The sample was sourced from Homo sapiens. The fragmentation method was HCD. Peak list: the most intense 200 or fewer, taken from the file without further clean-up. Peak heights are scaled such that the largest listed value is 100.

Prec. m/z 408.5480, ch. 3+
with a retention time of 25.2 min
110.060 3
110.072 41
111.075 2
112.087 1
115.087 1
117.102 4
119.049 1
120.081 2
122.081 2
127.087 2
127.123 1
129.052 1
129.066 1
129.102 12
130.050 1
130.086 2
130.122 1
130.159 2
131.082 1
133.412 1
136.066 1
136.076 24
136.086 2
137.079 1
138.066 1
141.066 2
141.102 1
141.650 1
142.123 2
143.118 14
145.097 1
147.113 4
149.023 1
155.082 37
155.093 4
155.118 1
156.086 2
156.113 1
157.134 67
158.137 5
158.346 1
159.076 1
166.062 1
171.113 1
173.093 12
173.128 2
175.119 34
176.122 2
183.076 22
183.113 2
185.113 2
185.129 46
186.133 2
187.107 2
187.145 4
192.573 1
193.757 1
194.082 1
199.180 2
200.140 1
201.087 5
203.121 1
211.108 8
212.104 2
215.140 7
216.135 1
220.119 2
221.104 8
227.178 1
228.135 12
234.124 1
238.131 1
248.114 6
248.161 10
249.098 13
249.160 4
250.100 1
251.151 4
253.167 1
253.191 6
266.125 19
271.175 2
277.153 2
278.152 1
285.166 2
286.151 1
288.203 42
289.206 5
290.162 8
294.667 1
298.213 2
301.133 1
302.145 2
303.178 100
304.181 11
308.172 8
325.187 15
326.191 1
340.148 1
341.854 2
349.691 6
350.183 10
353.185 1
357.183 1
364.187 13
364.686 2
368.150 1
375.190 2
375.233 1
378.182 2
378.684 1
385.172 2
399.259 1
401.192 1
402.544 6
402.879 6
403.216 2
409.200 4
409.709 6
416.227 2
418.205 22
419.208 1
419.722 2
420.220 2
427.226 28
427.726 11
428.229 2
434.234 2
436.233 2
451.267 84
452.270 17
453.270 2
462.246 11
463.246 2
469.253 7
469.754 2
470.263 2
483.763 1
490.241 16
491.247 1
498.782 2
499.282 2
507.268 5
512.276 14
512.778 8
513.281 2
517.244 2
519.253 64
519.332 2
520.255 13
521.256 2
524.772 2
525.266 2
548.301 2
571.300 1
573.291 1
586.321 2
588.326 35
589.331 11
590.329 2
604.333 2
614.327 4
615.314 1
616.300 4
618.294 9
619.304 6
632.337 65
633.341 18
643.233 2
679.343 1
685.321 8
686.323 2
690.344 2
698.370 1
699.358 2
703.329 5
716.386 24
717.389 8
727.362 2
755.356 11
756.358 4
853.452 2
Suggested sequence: EAGLHQHYIR
Match confidence: high
Alternatives: none
PTMs: none; Molecular formula: C54H82N18O15; Calculated monoisotopic mass: 1222.6207 Da; Precursor error: +1.2 ppm; Intensity explained: 38%; Bonds covered: 8 of 9; Protein match: Zinc finger protein 576 (ZNF576, Q9H609); Position in protein: 155-164; Protein's organism: Homo sapiens
What each peak is: 451.267 y3, 288.203 y2, 110.072 immonium H, 588.326 y4, 175.119 y1, 427.226 y6^2, 716.386 y5, 136.076 immonium Y, 183.076 b2-H2O, 452.270 y3+i, 490.241 b5-H2O, 512.276 y8^2, 173.093 a2, 755.356 b7-H2O, 427.726 y6^2+i, 589.331 y4+i, 350.183 y5-NH3^2, 512.778 y8^2+i, 308.172 internal GLH, 717.389 y5+i, 402.879 p-H2O^3+i, 402.544 p-H2O^3, 289.206 y2+i, 201.087 b2, 756.358 b7-H2O+i, 513.281 y8^2+2i, 428.229 y6^2+2i, 453.270 y3+2i, 436.233 internal GLHQ, 176.122 y1+i, 853.452 y6, 525.266 b9^2, 699.358 y5-NH3, 378.182 b7-H2O^2, 111.075 immonium H+i, 403.216 p-H2O^3+2i, 341.854 y8^3, 271.175 y2-NH3, 112.087 immonium R-NH3, 491.247 b5-H2O+i, 571.300 y4-NH3, 294.667 y4^2, 378.684 b7-H2O^2+i, 483.763 y7^2, 353.185 b4-H2O, 286.151 y4-NH3^2, 137.079 immonium Y+i